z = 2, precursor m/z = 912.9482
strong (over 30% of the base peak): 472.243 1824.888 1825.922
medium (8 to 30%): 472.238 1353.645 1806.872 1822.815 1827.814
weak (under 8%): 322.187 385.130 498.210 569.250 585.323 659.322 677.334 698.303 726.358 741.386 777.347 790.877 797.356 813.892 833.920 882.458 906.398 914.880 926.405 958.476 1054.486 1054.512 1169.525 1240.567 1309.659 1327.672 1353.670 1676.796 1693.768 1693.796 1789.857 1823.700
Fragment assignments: 472.238 = y4; 585.323 = y5; 1327.672 = y12; 385.130 = b3; 498.210 = b4; 569.250 = b5; 698.303 = b6; 797.356 = b7; 926.405 = b8; 1054.486 = b9; 1169.525 = b10; 1240.567 = b11; 1353.645 = b12; 677.334 = b12^2+; 1693.796 = b15; 882.458 = y8-NH3; 1309.659 = y12-H2O; 1824.888 = prec
Proposed peptide: SHC[+57.0215]IAEVEKDAIPENL
Match confidence: 99%
Mass error: +5.2 ppm; Matched intensity: 44%; Bond coverage: 11 of 15; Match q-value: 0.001; Protein: Albumin (ALB, P02769); Taxon: Bos taurus; Peptide ends: one end was not made by the enzyme

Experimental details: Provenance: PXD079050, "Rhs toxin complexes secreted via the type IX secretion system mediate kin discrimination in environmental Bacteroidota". Sample organism: Chryseobacterium nematophagum. Experimental condition: material: culture supernatant (secreted proteins); time: overnight culture; extract: TCA precipitation. For digestion, trypsin was used. Analysis was carried out on timsTOF HT.